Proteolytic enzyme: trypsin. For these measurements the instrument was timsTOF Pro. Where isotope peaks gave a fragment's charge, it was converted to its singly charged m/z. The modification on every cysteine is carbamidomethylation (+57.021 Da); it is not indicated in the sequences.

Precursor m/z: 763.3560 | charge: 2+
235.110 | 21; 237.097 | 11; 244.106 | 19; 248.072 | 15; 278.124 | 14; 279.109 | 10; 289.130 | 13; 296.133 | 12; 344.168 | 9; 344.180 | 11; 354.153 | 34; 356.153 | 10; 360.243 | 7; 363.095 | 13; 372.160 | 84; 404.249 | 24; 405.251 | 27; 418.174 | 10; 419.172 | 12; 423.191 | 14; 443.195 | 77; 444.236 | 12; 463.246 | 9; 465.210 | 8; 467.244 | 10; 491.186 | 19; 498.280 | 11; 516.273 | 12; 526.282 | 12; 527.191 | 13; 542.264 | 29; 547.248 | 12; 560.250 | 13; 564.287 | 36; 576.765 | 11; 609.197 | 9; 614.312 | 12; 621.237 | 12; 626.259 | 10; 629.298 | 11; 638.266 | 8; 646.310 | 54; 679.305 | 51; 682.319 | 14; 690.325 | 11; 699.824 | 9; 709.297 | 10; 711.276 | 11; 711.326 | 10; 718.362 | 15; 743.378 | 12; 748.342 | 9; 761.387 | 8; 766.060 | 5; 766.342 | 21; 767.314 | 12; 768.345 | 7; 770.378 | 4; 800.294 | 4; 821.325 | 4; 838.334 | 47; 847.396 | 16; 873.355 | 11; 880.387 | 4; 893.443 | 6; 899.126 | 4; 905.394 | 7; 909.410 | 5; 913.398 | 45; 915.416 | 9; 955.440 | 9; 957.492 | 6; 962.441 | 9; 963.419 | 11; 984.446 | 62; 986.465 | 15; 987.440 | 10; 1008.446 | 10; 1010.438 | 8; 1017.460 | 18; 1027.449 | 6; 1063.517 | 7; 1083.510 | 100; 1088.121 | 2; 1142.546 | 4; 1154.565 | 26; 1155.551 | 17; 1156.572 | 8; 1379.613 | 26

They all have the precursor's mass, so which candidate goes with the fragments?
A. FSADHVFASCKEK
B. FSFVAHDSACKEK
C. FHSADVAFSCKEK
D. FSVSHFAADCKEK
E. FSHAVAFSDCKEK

It's E: FSHAVAFSDCKEK. Matching b and y ions: 6 for A, 6 for B, 9 for C, 8 for D and 16 for E.

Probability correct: 99%
Peak identities: 235.110 = b2, 278.124 = internal SHA-H2O, 289.130 = internal CK, 296.133 = internal SHA, 344.168 = a3, 354.153 = b3-H2O, 363.095 = internal SDC, 372.160 = b3, 404.249 = y3, 418.174 = internal CKE, 443.195 = b4, 542.264 = b5, 547.248 = y4-NH3, 564.287 = y4, 646.310 = y11 2+, 679.305 = y5, 748.342 = y6-H2O, 766.342 = y6, 847.396 = b8, 913.398 = y7, 962.441 = b9, 984.446 = y8, 1083.510 = y9, 1154.565 = y10, 1379.613 = b12